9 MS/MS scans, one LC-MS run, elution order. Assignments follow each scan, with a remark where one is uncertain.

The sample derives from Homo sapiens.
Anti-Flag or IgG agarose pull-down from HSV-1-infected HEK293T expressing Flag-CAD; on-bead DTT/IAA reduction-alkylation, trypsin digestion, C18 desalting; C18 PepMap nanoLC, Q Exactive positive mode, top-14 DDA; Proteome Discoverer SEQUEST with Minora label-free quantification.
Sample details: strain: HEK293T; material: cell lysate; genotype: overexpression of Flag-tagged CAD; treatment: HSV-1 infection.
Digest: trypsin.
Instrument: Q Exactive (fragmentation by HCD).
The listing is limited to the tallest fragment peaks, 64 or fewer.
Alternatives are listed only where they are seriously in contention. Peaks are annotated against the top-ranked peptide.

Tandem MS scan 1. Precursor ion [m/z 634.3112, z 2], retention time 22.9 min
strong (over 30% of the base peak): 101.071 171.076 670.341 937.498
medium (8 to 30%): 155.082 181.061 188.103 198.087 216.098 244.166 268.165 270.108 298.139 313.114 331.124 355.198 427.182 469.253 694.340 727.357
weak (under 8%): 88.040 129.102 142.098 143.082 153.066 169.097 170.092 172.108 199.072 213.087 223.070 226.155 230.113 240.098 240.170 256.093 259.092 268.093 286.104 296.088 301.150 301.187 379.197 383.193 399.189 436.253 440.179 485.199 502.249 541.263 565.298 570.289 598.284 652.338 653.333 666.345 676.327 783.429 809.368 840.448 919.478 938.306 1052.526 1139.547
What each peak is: Imm-D = 88.04, a1 = 101.07, y1-18 = 129.10, internal PG = 155.08, internal PA = 169.10, a2 = 188.10, b2-18 = 198.09, internal DP = 213.09, b2 = 216.10, y2-18 = 226.16, y2 = 244.17, internal EE = 259.09, internal PGL = 268.17, internal DPG = 270.11, internal PAE = 298.14, b3-18 = 313.11, b3 = 331.12, y3-18 = 355.20, internal DPGL = 383.19, internal PAEE = 427.18, internal PGLPA = 436.25, y9^2 = 469.25, b5 = 485.20, y4 = 502.25, internal PGLPAE = 565.30, y11^2 = 570.29, b6 = 598.28, y6 = 670.34, y7 = 783.43, y8 = 840.45, y9 = 937.50, y10 = 1052.53
What it could be: {"[Carbamidomethyl]-ASDPGLPAEEPK": 0.85}
Precursor mass error: -1.1 ppm
Source protein: Multifunctional protein CAD (CAD, P27708)
Protein positions: 1858-1869

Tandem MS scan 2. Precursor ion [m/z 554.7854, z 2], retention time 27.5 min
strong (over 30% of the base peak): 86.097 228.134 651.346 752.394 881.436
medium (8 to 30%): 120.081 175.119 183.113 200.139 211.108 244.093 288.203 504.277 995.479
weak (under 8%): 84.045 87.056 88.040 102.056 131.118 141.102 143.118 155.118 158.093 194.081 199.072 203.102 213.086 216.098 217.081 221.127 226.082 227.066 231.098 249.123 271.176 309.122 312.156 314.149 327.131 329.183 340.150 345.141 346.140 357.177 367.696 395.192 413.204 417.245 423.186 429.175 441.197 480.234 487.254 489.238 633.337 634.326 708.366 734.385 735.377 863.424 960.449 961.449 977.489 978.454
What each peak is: Imm-E-18 = 84.05, Imm-L/I = 86.10, Imm-N = 87.06, Imm-E = 102.06, Imm-F = 120.08, y1-17 = 158.09, y1 = 175.12, internal SE-18 = 199.07, a2 = 200.14, internal ET-28 = 203.10, b2-17 = 211.11, internal ET-18 = 213.09, internal NE-28 = 216.10, internal SE = 217.08, internal TF-28 = 221.13, internal NE-18 = 226.08, b2 = 228.13, internal ET = 231.10, internal NE = 244.09, internal TF = 249.12, y2-17 = 271.18, y2 = 288.20, internal NET-18 = 327.13, a3 = 329.18, b3-17 = 340.15, internal NET = 345.14, b3 = 357.18, y6-18^2 = 367.70, y3 = 417.25, b4-17 = 441.20, y4-17 = 487.25, y8-18^2 = 489.24, y4 = 504.28, y5-18 = 633.34, y5-17 = 634.33, y5 = 651.35, y6-18 = 734.39, y6 = 752.39, y7-18 = 863.42, y7 = 881.44, y8-17 = 978.45, y8 = 995.48
What it could be: {"LNETFSELR": 0.99}
Precursor mass error: +0.2 ppm
Source protein: Multifunctional protein CAD (CAD, P27708)
Protein positions: 1559-1567

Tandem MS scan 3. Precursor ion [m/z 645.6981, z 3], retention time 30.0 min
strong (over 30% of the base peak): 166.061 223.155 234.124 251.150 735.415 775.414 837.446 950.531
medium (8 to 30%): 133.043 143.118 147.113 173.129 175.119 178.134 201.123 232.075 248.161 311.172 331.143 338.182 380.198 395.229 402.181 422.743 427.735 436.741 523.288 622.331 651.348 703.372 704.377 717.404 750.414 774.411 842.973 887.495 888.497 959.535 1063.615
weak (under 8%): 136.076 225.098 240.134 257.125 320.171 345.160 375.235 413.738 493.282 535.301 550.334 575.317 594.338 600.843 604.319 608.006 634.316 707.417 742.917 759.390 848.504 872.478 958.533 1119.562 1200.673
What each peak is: y1 = 147.11, internal SL-28 = 173.13, internal SL = 201.12, a2 = 223.16, internal HS = 225.10, y2 = 248.16, b2 = 251.15, internal QQ = 257.13, b3-18 = 320.17, b3 = 338.18, y3 = 395.23, b8-18^2 = 427.74, b8^2 = 436.74, b9^2 = 493.28, y4 = 523.29, b5 = 550.33, y10^2 = 600.84, y16^3 = 608.01, y5-17 = 634.32, y5 = 651.35, a7 = 707.42, b7-18 = 717.40, b7 = 735.42, y13^2 = 742.92, y6 = 750.41, y7 = 837.45, y15^2 = 842.97, b8 = 872.48, y8 = 950.53, y9 = 1063.62, y10 = 1200.67
What it could be: {"LHSLVGQHILSVQQFTK": 0.99}
Precursor mass error: -0.7 ppm
Source protein: Multifunctional protein CAD (CAD, P27708)
Protein positions: 1918-1934

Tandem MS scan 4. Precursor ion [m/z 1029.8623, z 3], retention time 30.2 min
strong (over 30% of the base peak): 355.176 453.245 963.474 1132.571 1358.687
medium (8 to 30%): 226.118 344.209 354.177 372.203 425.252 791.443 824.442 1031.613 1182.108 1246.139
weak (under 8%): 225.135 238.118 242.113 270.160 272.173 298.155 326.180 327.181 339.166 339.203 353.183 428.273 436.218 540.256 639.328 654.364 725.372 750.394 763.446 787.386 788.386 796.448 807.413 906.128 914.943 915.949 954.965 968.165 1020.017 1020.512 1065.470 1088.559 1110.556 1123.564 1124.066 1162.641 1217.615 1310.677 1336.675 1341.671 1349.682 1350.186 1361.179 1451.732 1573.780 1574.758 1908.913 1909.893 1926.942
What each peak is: internal PQ = 226.12, y4-18^2 = 270.16, y2 = 272.17, internal PQL = 339.20, a2 = 344.21, internal PPSA = 353.18, internal PQGA = 354.18, b2-17 = 355.18, b2 = 372.20, y3 = 428.27, internal PQGAV = 453.25, y5 = 654.36, b6 = 725.37, y14^2 = 787.39, a7 = 796.45, b7-17 = 807.41, b7 = 824.44, y26^3 = 906.13, y17^2 = 914.94, y18-17^2 = 954.97, y18^2 = 963.47, y19^2 = 1020.02, y19^2 13C = 1020.51, y9 = 1088.56, y21-18^2 = 1123.56, y21-17^2 = 1124.07, y21^2 = 1132.57, b10 = 1162.64, y22^2 = 1182.11, y24^2 = 1246.14, y26-18^2 = 1349.68, y26-17^2 = 1350.19, y26^2 = 1358.69, y27^2 = 1451.73, y14 = 1573.78, y18-17 = 1908.91
What it could be: {"K[Carbamidomethyl]WPQGAVPQLPPSAPATSEMTTTPERPR": 0.70, "[Carbamidomethyl]-KWPQGAVPQLPPSAPATSEMTTTPERPR": 0.20}
Source protein: Multifunctional protein CAD (CAD, P27708)
Protein positions: 1811-1838

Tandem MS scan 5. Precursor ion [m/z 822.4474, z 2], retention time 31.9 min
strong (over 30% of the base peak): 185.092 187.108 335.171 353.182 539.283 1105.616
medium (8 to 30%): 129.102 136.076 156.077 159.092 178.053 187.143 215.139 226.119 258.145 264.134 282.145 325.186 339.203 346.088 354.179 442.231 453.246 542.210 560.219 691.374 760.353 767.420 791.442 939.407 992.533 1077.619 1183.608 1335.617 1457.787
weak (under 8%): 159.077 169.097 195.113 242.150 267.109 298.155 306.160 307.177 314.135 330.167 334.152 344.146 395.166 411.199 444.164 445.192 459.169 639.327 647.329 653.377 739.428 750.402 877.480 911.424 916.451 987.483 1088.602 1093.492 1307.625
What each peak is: Imm-W = 159.09, y2-18 = 169.10, y2 = 187.11, y3 = 258.15, internal PPS-18 = 264.13, internal PPS = 282.15, b2-17 = 298.16, internal VPQ = 325.19, internal PQL = 339.20, internal PPSA = 353.18, internal PQGA = 354.18, y5 = 442.23, internal PQGAV = 453.25, y6 = 539.28, a7 = 739.43, b7 = 767.42, y9 = 877.48, b9 = 992.53, a10 = 1077.62, b10 = 1105.62, b14 = 1457.79
What it could be: {"KWPQGAVPQLPPSAPA": 0.90}
Precursor mass error: -1.8 ppm
Source protein: Multifunctional protein CAD (CAD, P27708)
Protein positions: 1811-1826

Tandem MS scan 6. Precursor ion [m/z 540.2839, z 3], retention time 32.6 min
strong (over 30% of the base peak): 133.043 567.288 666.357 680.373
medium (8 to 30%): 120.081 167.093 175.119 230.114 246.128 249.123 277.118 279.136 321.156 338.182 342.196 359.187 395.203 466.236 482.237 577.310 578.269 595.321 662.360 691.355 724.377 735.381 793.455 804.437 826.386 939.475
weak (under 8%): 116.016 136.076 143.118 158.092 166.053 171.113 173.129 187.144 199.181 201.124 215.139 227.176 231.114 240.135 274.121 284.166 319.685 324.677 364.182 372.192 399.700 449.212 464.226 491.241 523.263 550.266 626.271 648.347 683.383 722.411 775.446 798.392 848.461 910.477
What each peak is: Imm-C(cam) = 133.04, Imm-Y = 136.08, y1-17 = 158.09, internal SL-28 = 173.13, y1 = 175.12, internal LT-28 = 187.14, internal LL-28 = 199.18, internal SL = 201.12, internal LT = 215.14, internal LL = 227.18, internal TQ = 230.11, b2-18 = 240.14, internal C[Carbamidomethyl]L-28 = 246.13, internal C[Carbamidomethyl]L = 274.12, y2-17 = 321.16, b6-18^2 = 324.68, y2 = 338.18, b3 = 395.20, y3-17 = 449.21, b4-18 = 464.23, y3 = 466.24, b4 = 482.24, y4-17 = 550.27, y4 = 567.29, b10^2 = 577.31, b5 = 595.32, b6-18 = 648.35, y5-18 = 662.36, b6 = 666.36, y5 = 680.37, y6-18 = 775.45, y6 = 793.46, a7 = 798.39, b7 = 826.39, b8 = 939.48
What it could be: {"[Carbamidomethyl]-TVHSLAC[Carbamidomethyl]LLTQYR": 0.55, "TVH[Carbamidomethyl]SLAC[Carbamidomethyl]LLTQYR": 0.15}

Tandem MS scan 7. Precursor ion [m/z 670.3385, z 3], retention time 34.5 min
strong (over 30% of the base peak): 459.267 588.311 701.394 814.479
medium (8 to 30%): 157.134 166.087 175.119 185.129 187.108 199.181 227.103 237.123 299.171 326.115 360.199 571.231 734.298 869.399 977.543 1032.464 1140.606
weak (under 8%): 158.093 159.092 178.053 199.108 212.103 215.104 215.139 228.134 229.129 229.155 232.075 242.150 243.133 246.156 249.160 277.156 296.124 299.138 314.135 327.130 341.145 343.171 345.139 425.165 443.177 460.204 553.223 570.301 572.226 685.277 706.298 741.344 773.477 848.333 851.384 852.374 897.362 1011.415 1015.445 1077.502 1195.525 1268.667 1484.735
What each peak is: a2 = 157.13, y1-17 = 158.09, y1 = 175.12, b2 = 185.13, internal PE-28 = 199.11, internal NP = 212.10, internal IE-28 = 215.14, internal PE = 227.10, internal LN = 228.13, y2-17 = 229.13, internal IE = 243.13, y2 = 246.16, internal YI-28 = 249.16, internal YI = 277.16, internal PES-18 = 296.12, b3 = 299.17, internal PES = 314.14, internal SEQ-18 = 327.13, internal NPE = 341.15, y3-17 = 343.17, internal SEQ = 345.14, y3 = 360.20, internal PESE = 443.18, y4 = 459.27, y5-18 = 570.30, y5 = 588.31, y6 = 701.39, internal PESEQY = 734.30, b7 = 741.34, y7 = 814.48, b8-18 = 851.38, b8-17 = 852.37, b8 = 869.40, y8 = 977.54, b9-17 = 1015.45, b9 = 1032.46, y9 = 1140.61, b10 = 1195.53, y10 = 1268.67, y12 = 1484.74
What it could be: {"ALNPESEQYYIIEVNAR": 0.99}
Precursor mass error: +1.7 ppm
Source protein: Multifunctional protein CAD (CAD, P27708)
Protein positions: 670-686

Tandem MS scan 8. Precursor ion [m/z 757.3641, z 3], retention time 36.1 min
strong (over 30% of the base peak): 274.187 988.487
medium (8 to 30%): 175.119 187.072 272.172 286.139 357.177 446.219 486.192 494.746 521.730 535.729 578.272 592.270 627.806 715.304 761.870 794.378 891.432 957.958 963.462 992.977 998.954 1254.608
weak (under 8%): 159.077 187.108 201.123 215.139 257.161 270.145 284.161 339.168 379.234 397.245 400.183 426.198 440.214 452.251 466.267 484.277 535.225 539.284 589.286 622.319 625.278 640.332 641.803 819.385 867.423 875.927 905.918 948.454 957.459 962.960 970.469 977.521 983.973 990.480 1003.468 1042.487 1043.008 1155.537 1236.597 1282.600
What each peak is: a2 = 159.08, y1 = 175.12, b2 = 187.07, y2-17 = 257.16, y2 = 274.19, b3 = 286.14, b4-18 = 339.17, b4 = 357.18, internal GQDV = 400.18, y8^2 = 446.22, y9^2 = 494.75, y7 = 794.38, y15^2 = 819.39, y16^2 = 875.93, y8 = 891.43, y17-18^2 = 948.45, y17^2 = 957.46, y17^2 13C = 957.96, y9-18 = 970.47, y18-18^2 = 983.97, y9 = 988.49, y18^2 = 992.98, a12 = 1254.61, b12 = 1282.60
What it could be: {"GEVAYIDGQVLVPPGYGQDVR and a calcium ion in place of two protons (+37.947 Da), position not fixed by the fragments": 0.90}
Source protein: Multifunctional protein CAD (CAD, P27708)
Protein positions: 1790-1810

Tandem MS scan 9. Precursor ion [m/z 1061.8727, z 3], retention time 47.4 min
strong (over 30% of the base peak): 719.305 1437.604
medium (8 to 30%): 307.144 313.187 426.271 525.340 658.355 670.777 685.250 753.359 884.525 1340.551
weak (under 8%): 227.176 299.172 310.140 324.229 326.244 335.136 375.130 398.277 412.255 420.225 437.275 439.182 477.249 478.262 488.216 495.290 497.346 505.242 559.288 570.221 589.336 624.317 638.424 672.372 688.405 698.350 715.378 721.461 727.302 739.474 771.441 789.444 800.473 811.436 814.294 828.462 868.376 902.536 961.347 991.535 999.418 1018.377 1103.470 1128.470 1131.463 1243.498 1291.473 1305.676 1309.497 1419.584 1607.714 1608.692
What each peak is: internal IL = 227.18, y2 = 307.14, internal PPD = 310.14, b3 = 313.19, internal ILV = 326.24, internal GNY = 335.14, a4 = 398.28, y3 = 420.23, b4 = 426.27, internal PPDE = 439.18, y4 = 477.25, a5 = 497.35, b5 = 525.34, internal PPDEM = 570.22, y5 = 624.32, b6 = 638.42, y11^2 = 670.78, internal PPDEMD = 685.25, y12^2 = 719.31, b7-18 = 721.46, b7 = 739.47, y6 = 753.36, b8-18 = 884.53, b8 = 902.54, y8 = 999.42, y9 = 1128.47, y10 = 1243.50, y11 = 1340.55, y12-18 = 1419.58, y12 = 1437.60, y14 = 1607.71
What it could be: {"AQILVLTYP[Oxidation]LIGNYGIPPDEMDEFGLC[Carbamidomethyl]K isolated at M+1": 0.90}
Source protein: Multifunctional protein CAD (CAD, P27708)
Protein positions: 47-74